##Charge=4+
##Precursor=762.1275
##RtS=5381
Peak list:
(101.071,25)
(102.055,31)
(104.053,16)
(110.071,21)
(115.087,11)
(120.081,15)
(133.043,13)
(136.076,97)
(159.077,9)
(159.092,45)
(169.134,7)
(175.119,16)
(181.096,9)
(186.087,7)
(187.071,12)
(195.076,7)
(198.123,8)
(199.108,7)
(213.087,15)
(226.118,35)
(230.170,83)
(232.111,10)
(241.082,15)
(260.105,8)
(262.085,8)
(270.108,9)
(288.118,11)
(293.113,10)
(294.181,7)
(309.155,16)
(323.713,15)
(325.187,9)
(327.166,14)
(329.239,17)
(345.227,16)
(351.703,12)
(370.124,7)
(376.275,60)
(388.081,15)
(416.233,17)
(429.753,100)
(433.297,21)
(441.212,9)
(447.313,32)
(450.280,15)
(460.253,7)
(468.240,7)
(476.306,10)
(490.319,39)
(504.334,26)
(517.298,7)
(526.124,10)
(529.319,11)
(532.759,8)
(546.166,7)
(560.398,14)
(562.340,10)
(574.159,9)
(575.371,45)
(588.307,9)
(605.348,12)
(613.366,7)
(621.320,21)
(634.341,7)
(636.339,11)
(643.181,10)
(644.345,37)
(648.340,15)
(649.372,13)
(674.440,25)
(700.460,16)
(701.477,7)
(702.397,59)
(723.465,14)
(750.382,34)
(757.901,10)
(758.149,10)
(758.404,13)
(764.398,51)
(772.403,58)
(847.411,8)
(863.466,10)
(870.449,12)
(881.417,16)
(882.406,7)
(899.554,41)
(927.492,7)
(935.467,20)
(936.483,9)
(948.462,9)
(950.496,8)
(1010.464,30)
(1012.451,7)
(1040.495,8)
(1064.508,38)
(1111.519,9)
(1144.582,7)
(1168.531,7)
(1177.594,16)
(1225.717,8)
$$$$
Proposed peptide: [+229.1629]-VFC[+57.0215]NMETGETC[+57.0215]VYPTQPQVAQK[+229.1629]
Estimated probability: 0.99
Mods: a TMT 6/10/11-plex tag on the N-terminus, carbamidomethylation on C3, carbamidomethylation on C11 and a TMT 6/10/11-plex tag on K22 | Explained intensity: 38% | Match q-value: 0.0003 | Measured neutral mass: 3044.481 Da | Order taken from the database: E9-Y13, P14-Q16, P17-Q18
Peak assignments: imm(Y) (136.076); cleaved tag (230.170); y_1 (376.275); y_3 (575.371); y_6 (899.554); b_4 (750.382); imm(E) (102.055); b_6 (1010.464); y_2 (504.334); y_4 (674.440); imm(Q) (101.071); b_1 (329.239); b_5 (881.417); int. PTQ-H2O (309.155); imm(M) (104.053); imm(F) (120.081); y_6^2 (450.280); int. PTQ (327.166); imm(C(cam)) (133.043); b_3 (636.339); int. ETG (288.118); b_2 (476.306); b_7 (1111.519); int. ETG-H2O (270.108); int. PQV (325.187); y_9 (1225.717); b_8 (1168.531); y_9^2 (613.366)

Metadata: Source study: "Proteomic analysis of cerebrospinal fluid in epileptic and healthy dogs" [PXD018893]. Organism of origin: Canis lupus familiaris. The sample: material: cerebrospinal fluid. The sample was digested using trypsin. Measurements were performed with Q Exactive Plus as the instrument.